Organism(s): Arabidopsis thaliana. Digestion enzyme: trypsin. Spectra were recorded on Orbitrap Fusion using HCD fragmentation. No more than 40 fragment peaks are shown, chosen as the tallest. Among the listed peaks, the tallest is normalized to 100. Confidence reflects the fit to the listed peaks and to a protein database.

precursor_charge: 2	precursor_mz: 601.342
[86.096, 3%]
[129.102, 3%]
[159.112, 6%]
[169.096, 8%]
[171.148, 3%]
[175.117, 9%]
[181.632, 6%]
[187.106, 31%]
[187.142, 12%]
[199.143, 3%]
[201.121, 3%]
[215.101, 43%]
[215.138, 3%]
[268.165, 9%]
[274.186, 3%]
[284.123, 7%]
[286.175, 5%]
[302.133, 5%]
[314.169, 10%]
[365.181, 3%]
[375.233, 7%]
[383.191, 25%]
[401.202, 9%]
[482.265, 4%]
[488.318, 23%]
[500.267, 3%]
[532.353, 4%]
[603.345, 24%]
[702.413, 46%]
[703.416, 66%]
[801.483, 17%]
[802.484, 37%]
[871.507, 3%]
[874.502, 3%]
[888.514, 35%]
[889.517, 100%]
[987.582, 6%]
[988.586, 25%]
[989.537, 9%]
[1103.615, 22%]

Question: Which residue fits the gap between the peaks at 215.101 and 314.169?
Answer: Subtraction gives 99.068, which matches the residue mass of valine (V) (99.068).

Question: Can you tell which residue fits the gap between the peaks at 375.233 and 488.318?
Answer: The separation is 113.085, consistent with leucine or isoleucine (L/I) at residue mass 113.084.

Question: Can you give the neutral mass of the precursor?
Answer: The m/z less the proton mass (1.00728), all multiplied by 2, is 1200.669 Da.

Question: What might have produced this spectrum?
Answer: VDVSVVDLTVR - 0.99

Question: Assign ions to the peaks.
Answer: {"immonium L/I": 86.10, "int(VV-CO)": 171.15, "y1": 175.12, "a2": 187.11, "int(LT-CO)": 187.14, "int(VV)": 199.14, "int(TV)": 201.12, "b2": 215.10, "int(LT)": 215.14, "y2": 274.19, "int(DVS-H2O)": 284.12, "a3": 286.18, "int(DVS)": 302.13, "b3": 314.17, "y3": 375.23, "b4-H2O": 383.19, "b4": 401.20, "b5-H2O": 482.27, "y4": 488.32, "b5": 500.27, "y5": 603.35, "y6": 702.41, "y7": 801.48, "y8": 888.51, "y9": 987.58}

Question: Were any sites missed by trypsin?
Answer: No.